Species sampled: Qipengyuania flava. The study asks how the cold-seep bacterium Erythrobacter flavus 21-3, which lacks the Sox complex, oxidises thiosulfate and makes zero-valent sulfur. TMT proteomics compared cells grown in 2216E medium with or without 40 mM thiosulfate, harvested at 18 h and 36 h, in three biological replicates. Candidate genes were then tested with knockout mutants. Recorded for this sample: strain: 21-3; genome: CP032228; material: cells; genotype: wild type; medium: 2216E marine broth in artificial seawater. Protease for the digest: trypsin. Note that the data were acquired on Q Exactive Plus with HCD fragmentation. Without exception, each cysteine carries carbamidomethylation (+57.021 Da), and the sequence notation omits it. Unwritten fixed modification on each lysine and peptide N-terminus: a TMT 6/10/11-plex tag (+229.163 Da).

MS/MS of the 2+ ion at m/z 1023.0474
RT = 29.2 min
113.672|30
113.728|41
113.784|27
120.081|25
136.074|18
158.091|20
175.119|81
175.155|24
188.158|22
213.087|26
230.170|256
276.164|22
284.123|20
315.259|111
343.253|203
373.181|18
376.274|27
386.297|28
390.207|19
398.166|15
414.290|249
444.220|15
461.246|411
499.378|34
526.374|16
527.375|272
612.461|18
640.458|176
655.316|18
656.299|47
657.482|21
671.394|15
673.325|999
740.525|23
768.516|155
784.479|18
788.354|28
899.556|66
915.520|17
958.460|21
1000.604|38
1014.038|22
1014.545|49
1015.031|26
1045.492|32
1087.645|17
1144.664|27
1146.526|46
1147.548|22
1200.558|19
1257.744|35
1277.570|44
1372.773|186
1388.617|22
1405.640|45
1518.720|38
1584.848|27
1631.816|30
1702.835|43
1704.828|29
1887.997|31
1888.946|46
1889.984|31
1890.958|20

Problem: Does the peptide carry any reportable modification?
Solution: No, there is none to report.

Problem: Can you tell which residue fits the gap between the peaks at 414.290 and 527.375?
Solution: That is a gap of 113.085, so it matches leucine or isoleucine (L/I) (residue mass 113.084).

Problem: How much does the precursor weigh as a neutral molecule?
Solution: It is 2044.080 Da, since (m/z − 1.00728) × 2 gives that value.

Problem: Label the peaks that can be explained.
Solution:
ion	m/z
y1	175.119
y2	276.164
y3	390.207
y4	461.246
y6	673.325
y7	788.354
y9	958.460
y10	1045.492
y11	1146.526
y12	1277.570
y13	1405.640
y14	1518.720
y15	1631.816
y16	1702.835
b1	343.253
b2	414.290
b3	527.375
b4	640.458
b5	768.516
b6	899.556
b7	1000.604
b8	1087.645
b9	1144.664
b10	1257.744
b11	1372.773
b13	1584.848
y1-NH3	158.091
y3-NH3	373.181
y4-NH3	444.220
y6-H2O	655.316
y6-NH3	656.299
y13-NH3	1388.617
a1	315.259
a2	386.297
a3	499.378
a4	612.461
a5	740.525
p-H2O^2	1014.038
p-NH3^2	1014.545
int(DP)	213.087
int(PDA)	284.123
int(PDAN)	398.166
cleaved tag	230.170

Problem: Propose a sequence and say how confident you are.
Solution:
#1 IALLQMTSGIDPDANTR	99%